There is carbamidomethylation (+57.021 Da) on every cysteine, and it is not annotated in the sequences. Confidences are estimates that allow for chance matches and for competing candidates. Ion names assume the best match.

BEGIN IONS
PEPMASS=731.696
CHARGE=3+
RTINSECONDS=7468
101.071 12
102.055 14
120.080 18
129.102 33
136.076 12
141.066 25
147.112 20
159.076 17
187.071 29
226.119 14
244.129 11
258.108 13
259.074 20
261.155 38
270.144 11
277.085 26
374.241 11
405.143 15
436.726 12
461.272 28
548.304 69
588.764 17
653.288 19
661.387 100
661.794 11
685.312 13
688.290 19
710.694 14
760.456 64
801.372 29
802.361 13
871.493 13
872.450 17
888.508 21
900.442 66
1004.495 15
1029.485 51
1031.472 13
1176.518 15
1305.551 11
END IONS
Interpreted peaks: y1 (147.112), y2 (261.155), y3 (374.241), y4 (461.272), y5 (548.304), y6 (661.387), y7 (760.456), y8 (888.508), b2 (187.071), b6 (688.290), b7 (801.372), b8 (900.442), b9 (1029.485), b10 (1176.518), b10^2 (588.764), b11 (1305.551), b11^2 (653.288), y1-18 (129.102), y2-17 (244.129), y8-17 (871.493), a2 (159.076), a8 (872.450), internal-EQ (258.108), internal-EM(ox)-18 (259.074), internal-EM(ox) (277.085), internal-M(ox)EQ (405.143), immonium Q (101.071), immonium E (102.055)
Sequence: ADDTERLVEM(ox)EQVLSSLNK (0.99)
Molecular formula: C90H153N25O36S
Calculated monoisotopic mass: 2192.0631 Da
Share of listed intensity explained: 82%
Backbone bonds with an ion: 14 of 18
Protein match: ABC-type organic anion transporter ABCA8 (ABCA8, O94911)
Position in protein: 812-830
Precursor neutral mass: 2192.066 Da

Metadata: Material from Homo sapiens was analysed. The protein sample was treated with trypsin for digestion. MS2 fragmentation method: HCD.